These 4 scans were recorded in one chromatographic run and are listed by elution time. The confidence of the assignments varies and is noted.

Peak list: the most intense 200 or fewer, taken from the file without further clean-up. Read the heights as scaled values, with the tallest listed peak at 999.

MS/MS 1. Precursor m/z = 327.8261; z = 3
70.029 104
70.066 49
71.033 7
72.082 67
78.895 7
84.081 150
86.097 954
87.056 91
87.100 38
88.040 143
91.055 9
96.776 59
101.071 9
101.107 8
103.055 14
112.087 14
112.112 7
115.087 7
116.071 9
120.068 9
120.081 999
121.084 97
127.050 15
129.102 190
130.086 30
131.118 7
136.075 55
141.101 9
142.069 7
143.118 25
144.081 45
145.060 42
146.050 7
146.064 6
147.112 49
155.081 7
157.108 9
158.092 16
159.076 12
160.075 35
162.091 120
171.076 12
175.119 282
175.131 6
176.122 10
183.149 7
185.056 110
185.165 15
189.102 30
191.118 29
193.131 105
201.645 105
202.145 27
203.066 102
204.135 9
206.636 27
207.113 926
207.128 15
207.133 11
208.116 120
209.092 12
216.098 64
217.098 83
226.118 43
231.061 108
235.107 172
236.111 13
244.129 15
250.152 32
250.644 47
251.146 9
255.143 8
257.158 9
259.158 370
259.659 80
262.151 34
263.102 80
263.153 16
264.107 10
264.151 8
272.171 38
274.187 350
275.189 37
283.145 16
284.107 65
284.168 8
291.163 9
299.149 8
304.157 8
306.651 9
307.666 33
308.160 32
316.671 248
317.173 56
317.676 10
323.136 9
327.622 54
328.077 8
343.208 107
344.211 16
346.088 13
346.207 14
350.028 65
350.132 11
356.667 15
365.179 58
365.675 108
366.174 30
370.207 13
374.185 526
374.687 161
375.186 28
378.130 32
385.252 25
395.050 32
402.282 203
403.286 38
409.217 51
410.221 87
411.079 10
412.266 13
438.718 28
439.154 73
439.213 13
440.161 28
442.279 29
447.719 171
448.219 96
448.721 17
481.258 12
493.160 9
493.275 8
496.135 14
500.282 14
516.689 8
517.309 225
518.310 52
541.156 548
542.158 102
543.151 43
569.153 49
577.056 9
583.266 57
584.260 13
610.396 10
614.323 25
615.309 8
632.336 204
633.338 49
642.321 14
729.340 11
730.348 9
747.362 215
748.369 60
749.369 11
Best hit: SFDDDKVR
Probability: 99%
Explained peaks: 72.082 (imm(V)), 84.081 (imm(K-17)), 88.040 (imm(D)), 101.107 (imm(K)), 112.087 (imm(R-17)), 120.081 (imm(F)), 121.084 (imm(F) iso1), 157.108 (y(1)-18), 158.092 (y(1)-17), 175.119 (y(1)), 176.122 (y(1) iso1), 193.131 (y(3)-17^2), 201.645 (y(3)^2), 202.145 (y(3)^2 iso1), 203.066 (int(DD-28)), 207.113 (a(2)), 208.116 (a(2) iso1), 217.098 (b(2)-18), 231.061 (int(DD)), 235.107 (b(2)), 236.111 (b(2) iso1), 244.129 (int(DK)), 250.152 (y(4)-18^2), 250.644 (y(4)-17^2), 251.146 (y(4)-17^2 iso1), 257.158 (y(2)-17), 259.158 (y(4)^2), 259.659 (y(4)^2 iso1), 263.102 (int(FD)), 264.107 (int(FD) iso1), 274.187 (y(2)), 275.189 (y(2) iso1), 307.666 (y(5)-18^2), 308.160 (y(5)-17^2), 316.671 (y(5)^2), 317.173 (y(5)^2 iso1), 317.676 (y(5)^2 iso2), 346.088 (int(DDD)), 350.132 (b(3)), 365.179 (y(6)-18^2), 365.675 (y(6)-17^2), 366.174 (y(6)-17^2 iso1), 374.185 (y(6)^2), 374.687 (y(6)^2 iso1), 375.186 (y(6)^2 iso2), 378.130 (int(FDD)), 385.252 (y(3)-17), 402.282 (y(3)), 403.286 (y(3) iso1), 438.718 (y(7)-18^2), 447.719 (y(7)^2), 448.219 (y(7)^2 iso1), 448.721 (y(7)^2 iso2), 493.160 (int(FDDD)), 500.282 (y(4)-17), 517.309 (y(4)), 518.310 (y(4) iso1), 614.323 (y(5)-18), 615.309 (y(5)-17), 632.336 (y(5)), 633.338 (y(5) iso1), 747.362 (y(6)), 748.369 (y(6) iso1), 749.369 (y(6) iso2)

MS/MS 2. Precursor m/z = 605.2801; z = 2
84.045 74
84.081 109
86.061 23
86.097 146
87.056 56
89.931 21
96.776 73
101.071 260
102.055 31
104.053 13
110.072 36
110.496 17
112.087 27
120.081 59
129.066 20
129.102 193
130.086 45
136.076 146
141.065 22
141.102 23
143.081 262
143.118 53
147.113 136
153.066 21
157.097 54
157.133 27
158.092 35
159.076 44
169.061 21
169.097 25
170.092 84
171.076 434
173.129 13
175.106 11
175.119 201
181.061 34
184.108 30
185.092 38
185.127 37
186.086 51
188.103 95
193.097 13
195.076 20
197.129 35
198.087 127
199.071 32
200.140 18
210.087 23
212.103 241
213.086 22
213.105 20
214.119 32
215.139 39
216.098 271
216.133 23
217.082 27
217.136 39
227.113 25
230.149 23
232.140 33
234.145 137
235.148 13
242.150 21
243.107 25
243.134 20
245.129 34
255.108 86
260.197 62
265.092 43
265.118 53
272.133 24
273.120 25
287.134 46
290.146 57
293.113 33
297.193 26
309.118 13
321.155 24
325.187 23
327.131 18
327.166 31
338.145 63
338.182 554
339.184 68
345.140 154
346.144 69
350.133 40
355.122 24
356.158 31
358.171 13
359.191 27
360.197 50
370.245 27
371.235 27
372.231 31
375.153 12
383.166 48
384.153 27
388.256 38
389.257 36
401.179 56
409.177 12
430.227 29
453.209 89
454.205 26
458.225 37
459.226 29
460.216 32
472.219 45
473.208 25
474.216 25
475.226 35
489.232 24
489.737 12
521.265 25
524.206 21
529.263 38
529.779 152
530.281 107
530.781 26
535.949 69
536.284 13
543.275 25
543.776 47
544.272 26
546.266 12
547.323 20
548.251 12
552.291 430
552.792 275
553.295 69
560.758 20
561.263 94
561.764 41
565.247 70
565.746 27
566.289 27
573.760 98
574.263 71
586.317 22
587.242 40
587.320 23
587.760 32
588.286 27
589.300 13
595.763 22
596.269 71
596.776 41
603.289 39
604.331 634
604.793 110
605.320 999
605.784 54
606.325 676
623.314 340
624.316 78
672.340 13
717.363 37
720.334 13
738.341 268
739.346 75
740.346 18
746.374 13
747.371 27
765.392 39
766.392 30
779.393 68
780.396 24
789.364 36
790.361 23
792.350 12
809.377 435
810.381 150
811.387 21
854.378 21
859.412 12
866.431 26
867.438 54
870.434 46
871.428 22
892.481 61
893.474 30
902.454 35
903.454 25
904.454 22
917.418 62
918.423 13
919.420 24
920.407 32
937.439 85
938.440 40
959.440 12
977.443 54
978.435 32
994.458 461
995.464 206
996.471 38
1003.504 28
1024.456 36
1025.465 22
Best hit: (cam)-GTGQADGLDYR
Probability: 65%
Explained peaks: 84.045 (imm(Q-17)), 86.097 (imm(L/I)), 87.056 (a(1)), 101.071 (imm(Q)), 112.087 (imm(R-17)), 136.076 (imm(Y)), 141.065 (int(TG-18)), 158.092 (y(1)-17), 159.076 (int(TG)), 175.119 (y(1)), 186.086 (int(GQ)), 188.103 (a(2)), 198.087 (b(2)-18), 216.098 (b(2)), 255.108 (b(3)-18), 273.120 (b(3)), 287.134 (int(TGQ)), 321.155 (y(2)-17), 338.182 (y(2)), 339.184 (y(2) iso1), 358.171 (int(TGQA)), 383.166 (b(4)-18), 384.153 (b(4)-17), 401.179 (b(4)), 453.209 (y(3)), 454.205 (b(5)-18), 460.216 (y(8)-18^2), 472.219 (b(5)), 548.251 (y(10)^2), 566.289 (y(4)), 587.242 (b(6)), 596.269 (precursor-18^2), 596.776 (precursor-18^2 iso1), 623.314 (y(5)), 624.316 (y(5) iso1), 720.334 (y(6)-18), 738.341 (y(6)), 739.346 (y(6) iso1), 740.346 (y(6) iso2), 792.350 (y(7)-17), 809.377 (y(7)), 810.381 (y(7) iso1), 811.387 (y(7) iso2), 919.420 (y(8)-18), 920.407 (y(8)-17), 937.439 (y(8)), 938.440 (y(8) iso1), 994.458 (y(9)), 995.464 (y(9) iso1), 996.471 (y(9) iso2)

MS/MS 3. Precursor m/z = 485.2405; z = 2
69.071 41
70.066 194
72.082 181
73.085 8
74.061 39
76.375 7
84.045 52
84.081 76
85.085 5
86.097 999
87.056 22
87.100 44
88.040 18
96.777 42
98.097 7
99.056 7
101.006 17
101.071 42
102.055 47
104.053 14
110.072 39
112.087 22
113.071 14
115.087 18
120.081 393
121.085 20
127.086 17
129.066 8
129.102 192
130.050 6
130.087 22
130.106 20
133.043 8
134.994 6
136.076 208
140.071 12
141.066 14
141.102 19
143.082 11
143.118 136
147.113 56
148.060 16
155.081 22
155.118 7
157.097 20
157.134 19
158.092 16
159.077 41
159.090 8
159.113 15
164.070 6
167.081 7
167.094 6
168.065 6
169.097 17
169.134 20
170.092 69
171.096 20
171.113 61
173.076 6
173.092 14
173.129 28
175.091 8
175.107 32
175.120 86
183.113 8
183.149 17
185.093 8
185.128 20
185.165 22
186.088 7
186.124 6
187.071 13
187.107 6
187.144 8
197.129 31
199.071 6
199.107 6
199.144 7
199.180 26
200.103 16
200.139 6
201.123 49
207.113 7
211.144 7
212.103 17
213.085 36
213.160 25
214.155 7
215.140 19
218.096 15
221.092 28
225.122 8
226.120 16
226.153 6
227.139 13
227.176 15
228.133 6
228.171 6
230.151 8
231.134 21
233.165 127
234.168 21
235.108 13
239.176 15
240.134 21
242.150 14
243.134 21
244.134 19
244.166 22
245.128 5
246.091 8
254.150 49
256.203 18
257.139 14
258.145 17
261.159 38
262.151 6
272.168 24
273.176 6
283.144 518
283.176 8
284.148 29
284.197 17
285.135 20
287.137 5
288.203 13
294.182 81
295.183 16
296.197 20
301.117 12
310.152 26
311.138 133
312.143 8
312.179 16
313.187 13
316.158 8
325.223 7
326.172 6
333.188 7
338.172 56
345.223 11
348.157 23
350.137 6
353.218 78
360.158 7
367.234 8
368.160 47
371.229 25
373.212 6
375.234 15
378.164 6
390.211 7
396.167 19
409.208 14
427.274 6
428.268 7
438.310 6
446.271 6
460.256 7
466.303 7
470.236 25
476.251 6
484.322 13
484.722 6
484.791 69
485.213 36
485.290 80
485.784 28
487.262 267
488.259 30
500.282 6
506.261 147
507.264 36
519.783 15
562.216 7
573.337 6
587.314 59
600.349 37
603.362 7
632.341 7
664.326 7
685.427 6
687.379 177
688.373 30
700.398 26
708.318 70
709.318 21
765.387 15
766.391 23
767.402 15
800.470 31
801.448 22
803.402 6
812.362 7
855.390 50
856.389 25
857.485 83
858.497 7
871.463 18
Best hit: IFSDPDFK with an M+1 precursor
Probability: 85%
Explained peaks: 70.066 (imm(P)), 84.081 (imm(K-17)), 85.085 (imm(K-17) iso1), 86.097 (imm(L/I)), 87.100 (imm(L/I) iso1), 88.040 (imm(D)), 120.081 (imm(F)), 121.085 (imm(F) iso1), 129.102 (y(1)-18), 130.087 (y(1)-17), 130.106 (y(1)-18 iso1), 147.113 (y(1)), 233.165 (a(2)), 234.168 (a(2) iso1), 261.159 (b(2)), 294.182 (y(2)), 295.183 (y(2) iso1), 350.137 (int(FSD)), 360.158 (int(PDF)), 409.208 (y(3)), 506.261 (y(4)), 507.264 (y(4) iso1), 708.318 (y(6)), 709.318 (y(6) iso1), 855.390 (y(7)), 856.389 (y(7) iso1)

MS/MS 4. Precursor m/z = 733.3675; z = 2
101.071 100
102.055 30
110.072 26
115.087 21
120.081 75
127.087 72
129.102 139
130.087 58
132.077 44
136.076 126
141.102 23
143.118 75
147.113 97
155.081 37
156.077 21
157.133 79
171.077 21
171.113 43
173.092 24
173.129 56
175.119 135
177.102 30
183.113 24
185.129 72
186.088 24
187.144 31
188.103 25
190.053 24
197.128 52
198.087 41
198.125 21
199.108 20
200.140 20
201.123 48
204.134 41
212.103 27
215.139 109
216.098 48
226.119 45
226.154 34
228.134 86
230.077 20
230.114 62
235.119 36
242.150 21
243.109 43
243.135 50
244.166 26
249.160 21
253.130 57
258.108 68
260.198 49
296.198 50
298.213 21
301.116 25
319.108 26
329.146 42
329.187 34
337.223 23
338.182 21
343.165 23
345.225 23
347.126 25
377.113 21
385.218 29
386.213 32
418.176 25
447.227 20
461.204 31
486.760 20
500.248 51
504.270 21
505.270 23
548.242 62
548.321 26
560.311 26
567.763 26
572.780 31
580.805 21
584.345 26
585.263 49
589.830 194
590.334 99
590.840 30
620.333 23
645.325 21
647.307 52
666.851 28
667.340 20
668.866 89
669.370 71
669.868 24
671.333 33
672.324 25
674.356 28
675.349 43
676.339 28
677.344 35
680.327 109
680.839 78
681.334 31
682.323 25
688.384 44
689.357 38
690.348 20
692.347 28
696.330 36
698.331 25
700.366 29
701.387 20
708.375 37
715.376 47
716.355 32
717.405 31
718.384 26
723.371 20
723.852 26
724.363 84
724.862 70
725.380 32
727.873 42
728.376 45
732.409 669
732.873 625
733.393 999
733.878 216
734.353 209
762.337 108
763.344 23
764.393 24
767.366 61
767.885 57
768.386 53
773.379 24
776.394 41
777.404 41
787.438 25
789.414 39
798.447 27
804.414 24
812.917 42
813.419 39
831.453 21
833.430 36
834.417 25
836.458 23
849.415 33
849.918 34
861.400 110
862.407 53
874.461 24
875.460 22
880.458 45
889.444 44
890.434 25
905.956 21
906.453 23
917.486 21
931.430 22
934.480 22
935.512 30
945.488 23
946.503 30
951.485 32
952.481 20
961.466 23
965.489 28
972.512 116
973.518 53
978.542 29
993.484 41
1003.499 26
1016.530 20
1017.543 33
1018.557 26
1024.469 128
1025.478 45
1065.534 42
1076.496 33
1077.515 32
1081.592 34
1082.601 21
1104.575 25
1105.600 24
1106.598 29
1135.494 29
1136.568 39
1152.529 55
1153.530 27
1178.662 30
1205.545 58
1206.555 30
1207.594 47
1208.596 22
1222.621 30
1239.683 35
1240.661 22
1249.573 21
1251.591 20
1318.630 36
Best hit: RLDDYIGQDELK with an M+1 precursor
Probability: 65%
Explained peaks: 101.071 (imm(Q)), 102.055 (imm(E)), 129.102 (y(1)-18), 130.087 (y(1)-17), 136.076 (imm(Y)), 147.113 (y(1)), 260.198 (y(2)), 385.218 (b(3)), 500.248 (b(4)), 504.270 (y(4)), 505.270 (y(4) iso1), 671.333 (y(6)-18), 672.324 (y(6)-17), 689.357 (y(6)), 724.363 (precursor-17^2), 724.862 (precursor-17^2 iso1), 732.873 (precursor^2), 776.394 (b(6)), 777.404 (b(6) iso1), 833.430 (b(7)), 961.466 (b(8)), 965.489 (y(8)), 1076.496 (b(9)), 1205.545 (b(10)), 1206.555 (b(10) iso1), 1318.630 (b(11))

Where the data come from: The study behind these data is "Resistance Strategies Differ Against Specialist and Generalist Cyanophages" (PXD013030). Experimental condition: organism: Synechococcus; treatment: cyanophage infection. Proteins were proteolysed with trypsin. Fragmentation was carried out by HCD, with Q Exactive as the instrument.